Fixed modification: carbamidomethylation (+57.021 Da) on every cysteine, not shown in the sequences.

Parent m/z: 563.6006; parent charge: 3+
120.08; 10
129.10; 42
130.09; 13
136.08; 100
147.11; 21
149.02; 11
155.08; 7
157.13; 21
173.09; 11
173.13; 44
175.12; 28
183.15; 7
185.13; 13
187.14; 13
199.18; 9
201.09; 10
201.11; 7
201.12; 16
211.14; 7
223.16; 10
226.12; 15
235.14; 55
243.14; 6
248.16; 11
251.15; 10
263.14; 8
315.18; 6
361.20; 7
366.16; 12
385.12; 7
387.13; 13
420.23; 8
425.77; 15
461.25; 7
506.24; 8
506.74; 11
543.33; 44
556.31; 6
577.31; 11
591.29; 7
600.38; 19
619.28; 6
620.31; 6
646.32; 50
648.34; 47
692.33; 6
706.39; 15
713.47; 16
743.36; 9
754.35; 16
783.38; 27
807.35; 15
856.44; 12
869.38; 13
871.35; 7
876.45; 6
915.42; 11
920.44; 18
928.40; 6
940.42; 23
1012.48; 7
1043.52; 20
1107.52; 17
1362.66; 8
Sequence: YVAENKLDDM[+15.9949]M[+15.9949]VTK
ID confidence: very likely, 90%
Chemical formula: C71H117N17O26S2; Mass error: +0.2 ppm; Matched intensity: 31%; Bond coverage: 4 of 13; From protein: Sm 20.8 (Sm 20.8, P91804); Location: 27-40; Neutral mass: 1687.780 Da; Stretches of unproven order: Y1-V2, A3-L7, D8-V12
Peaks accounted for: y1-H2O at 129.10 | y1-NH3 at 130.09 | immonium Y at 136.08 | y1 at 147.11 | a2 at 235.14 | y2 at 248.16 | b2 at 263.14 | y5-CH4SO at 577.31 | y6-CH4SO at 692.33 | y13-H2O^2 at 754.35 | y7-CH4SO at 807.35 | y7 at 871.35 | y8-CH4SO at 920.44 | y12-CH4SO at 1362.66

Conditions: The sample derives from Schistosoma mansoni. Sample conditions: material: male posterior third (back end); time: adult, 45 days after mouse infection; sex: male. The digesting enzyme was trypsin.